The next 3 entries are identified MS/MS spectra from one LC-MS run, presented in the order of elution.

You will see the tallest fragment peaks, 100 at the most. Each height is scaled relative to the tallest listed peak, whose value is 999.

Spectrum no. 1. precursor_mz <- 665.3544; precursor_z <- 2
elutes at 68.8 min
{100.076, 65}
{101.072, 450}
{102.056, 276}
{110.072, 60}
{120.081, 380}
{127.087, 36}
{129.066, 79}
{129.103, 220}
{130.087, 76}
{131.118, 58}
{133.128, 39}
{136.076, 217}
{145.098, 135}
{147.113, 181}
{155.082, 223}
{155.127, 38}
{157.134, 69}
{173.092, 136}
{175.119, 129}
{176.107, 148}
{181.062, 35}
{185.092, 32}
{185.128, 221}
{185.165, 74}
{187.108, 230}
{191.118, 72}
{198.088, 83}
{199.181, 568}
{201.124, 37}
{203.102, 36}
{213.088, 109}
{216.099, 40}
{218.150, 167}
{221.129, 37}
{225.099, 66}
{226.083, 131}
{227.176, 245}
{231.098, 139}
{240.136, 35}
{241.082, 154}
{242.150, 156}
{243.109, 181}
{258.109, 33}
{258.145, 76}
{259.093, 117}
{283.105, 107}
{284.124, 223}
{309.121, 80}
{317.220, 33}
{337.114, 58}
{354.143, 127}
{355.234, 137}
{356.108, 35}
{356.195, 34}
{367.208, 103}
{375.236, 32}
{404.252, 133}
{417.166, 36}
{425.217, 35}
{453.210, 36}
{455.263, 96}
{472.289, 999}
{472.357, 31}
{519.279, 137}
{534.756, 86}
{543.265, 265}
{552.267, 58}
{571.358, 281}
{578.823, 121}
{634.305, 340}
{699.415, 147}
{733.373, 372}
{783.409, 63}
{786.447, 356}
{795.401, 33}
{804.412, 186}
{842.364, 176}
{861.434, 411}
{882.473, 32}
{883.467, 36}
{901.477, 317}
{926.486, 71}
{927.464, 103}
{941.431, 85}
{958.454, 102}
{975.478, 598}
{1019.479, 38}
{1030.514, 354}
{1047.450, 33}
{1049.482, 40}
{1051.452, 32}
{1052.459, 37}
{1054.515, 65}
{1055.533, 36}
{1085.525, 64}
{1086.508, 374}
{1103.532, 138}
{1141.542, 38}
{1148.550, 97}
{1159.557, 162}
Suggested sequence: ILQNGAVDDSVAK (prob. 99%)
Modifications: none
Formula: C56H96N16O21
Protein: Regulator of nonsense transcripts 1 (UPF1, Q92900)
Residues: 83-95
Neutral mass: 1328.694 Da
Peak identities:
147.113 → y1
218.150 → y2
317.220 → y3
404.252 → y4
519.279 → y5
634.305 → y6
733.373 → y7
804.412 → y8
861.434 → y9
975.478 → y10
1103.532 → y11
552.267 → y11(2+)
227.176 → b2
355.234 → b3
129.103 → y1-H2O
130.087 → y1-NH3
201.124 → y2-NH3
958.454 → y10-NH3
1085.525 → y11-H2O
1086.508 → y11-NH3
543.265 → y11-H2O(2+)
199.181 → a2
240.136 → int SVA-H2O
243.109 → int NGA
258.145 → int SVA
356.195 → int LQN
101.072 → imm Q

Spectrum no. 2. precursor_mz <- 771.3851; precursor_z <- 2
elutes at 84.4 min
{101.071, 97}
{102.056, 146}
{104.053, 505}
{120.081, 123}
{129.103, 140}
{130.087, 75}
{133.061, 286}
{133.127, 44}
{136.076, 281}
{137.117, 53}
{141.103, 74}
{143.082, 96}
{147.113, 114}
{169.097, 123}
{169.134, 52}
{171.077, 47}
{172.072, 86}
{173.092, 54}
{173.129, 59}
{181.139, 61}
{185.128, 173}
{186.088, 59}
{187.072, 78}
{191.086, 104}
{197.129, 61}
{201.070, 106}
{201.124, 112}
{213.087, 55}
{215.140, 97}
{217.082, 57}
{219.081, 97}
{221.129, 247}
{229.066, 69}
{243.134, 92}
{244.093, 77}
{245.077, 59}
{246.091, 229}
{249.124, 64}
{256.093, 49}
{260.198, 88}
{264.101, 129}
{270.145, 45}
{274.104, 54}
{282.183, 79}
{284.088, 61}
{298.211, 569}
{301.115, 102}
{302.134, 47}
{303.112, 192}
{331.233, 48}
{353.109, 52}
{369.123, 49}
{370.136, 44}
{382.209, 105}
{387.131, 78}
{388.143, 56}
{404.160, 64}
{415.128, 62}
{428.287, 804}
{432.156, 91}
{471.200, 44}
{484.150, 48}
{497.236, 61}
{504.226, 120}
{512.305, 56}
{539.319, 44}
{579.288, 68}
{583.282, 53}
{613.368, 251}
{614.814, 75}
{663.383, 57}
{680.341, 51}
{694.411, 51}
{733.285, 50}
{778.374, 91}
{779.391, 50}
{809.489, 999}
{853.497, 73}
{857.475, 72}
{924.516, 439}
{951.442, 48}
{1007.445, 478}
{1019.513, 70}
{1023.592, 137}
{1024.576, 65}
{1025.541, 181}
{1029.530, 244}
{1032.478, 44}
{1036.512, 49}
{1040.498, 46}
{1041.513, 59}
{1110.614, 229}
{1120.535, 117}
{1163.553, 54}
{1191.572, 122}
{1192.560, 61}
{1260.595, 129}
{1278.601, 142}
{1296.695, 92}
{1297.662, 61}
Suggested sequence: MNGESVDPVGQPALK (prob. 99%)
Modifications: none
Formula: C65H108N18O23S
Protein: Activator of 90 kDa heat shock protein ATPase homolog 1 (AHSA1, O95433)
Residues: 168-182
Neutral mass: 1540.756 Da
Peak identities:
147.113 → y1
260.198 → y2
331.233 → y3
428.287 → y4
613.368 → y6
809.489 → y8
924.516 → y9
1023.592 → y10
1110.614 → y11
1296.695 → y13
246.091 → b2
303.112 → b3
432.156 → b4
733.285 → b7
129.103 → y1-H2O
130.087 → y1-NH3
539.319 → y5-NH3
229.066 → b2-NH3
415.128 → b4-NH3
404.160 → a4
256.093 → int GES-H2O
274.104 → int GES
282.183 → int PAL
301.115 → int NGE
302.134 → int SVD
382.209 → int PVGQ
101.071 → imm Q
102.056 → imm E
104.053 → imm M

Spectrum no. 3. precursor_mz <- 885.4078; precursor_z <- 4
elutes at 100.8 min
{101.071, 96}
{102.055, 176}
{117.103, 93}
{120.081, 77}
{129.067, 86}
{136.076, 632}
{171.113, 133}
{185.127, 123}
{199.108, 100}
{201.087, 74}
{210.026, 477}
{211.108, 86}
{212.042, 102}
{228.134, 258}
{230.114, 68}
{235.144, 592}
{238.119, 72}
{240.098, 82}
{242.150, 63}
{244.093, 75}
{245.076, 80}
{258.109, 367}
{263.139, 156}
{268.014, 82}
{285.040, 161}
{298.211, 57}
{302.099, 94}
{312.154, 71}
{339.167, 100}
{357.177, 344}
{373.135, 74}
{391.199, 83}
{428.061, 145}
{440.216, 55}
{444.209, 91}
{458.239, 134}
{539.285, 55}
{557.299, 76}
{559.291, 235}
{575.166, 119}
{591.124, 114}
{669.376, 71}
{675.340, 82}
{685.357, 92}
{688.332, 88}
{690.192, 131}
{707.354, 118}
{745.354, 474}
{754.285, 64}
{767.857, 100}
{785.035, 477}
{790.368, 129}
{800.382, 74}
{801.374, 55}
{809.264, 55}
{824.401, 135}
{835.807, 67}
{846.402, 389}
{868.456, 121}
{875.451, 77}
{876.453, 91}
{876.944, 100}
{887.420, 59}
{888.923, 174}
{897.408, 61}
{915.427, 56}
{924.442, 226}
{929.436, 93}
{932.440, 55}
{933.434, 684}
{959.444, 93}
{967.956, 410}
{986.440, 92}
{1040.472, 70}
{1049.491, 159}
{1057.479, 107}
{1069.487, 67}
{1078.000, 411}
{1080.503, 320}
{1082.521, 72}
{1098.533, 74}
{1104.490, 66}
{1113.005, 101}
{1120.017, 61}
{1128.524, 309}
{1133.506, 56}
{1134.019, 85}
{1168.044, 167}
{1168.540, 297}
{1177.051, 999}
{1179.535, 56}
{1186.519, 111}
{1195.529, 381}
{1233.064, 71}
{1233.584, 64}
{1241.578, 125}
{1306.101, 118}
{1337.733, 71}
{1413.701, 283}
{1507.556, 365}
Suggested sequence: VQESLQDEGAEPTGYSAELSSEGIRDDRNEEK (prob. 99%)
Modifications: none
Formula: C144H228N42O62
Protein: Ezrin (EZR, P15311)
Residues: 485-516
Neutral mass: 3537.602 Da
Peak identities:
675.340 → y5
790.368 → y6
767.857 → y13(2+)
824.401 → y14(2+)
888.923 → y15(2+)
924.442 → y16(2+)
967.956 → y17(2+)
1049.491 → y18(2+)
1078.000 → y19(2+)
1128.524 → y20(2+)
1177.051 → y21(2+)
785.035 → y21(3+)
1241.578 → y22(2+)
1104.490 → y30(3+)
228.134 → b2
357.177 → b3
444.209 → b4
557.299 → b5
685.357 → b6
800.382 → b7
986.440 → b9
1057.479 → b10
1186.519 → b11
915.427 → y16-H2O(2+)
959.444 → y17-NH3(2+)
1069.487 → y19-NH3(2+)
1120.017 → y20-NH3(2+)
1168.044 → y21-H2O(2+)
1168.540 → y21-NH3(2+)
1233.064 → y22-NH3(2+)
211.108 → b2-NH3
339.167 → b3-H2O
539.285 → b5-H2O
129.067 → int GA
171.113 → int GI
199.108 → int PT
201.087 → int AE
230.114 → int QE-CO
240.098 → int QE-H2O
242.150 → int LQ
244.093 → int QD
245.076 → int DE
258.109 → int QE
302.099 → int DEG
373.135 → int QDE
101.071 → imm Q
102.055 → imm E
136.076 → imm Y

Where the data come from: Organism of origin: Homo sapiens. Conditions of this sample: material: cultured cells; method: SILAC triplex (light, medium, heavy), Q Exactive HCD DDA; mixed cell types: embryonic stem cells, embryonic stem cell-derived MSC, bone marrow-derived MSC; extract: nuclear protein fraction; fraction: 1. Fragmentation technique: HCD.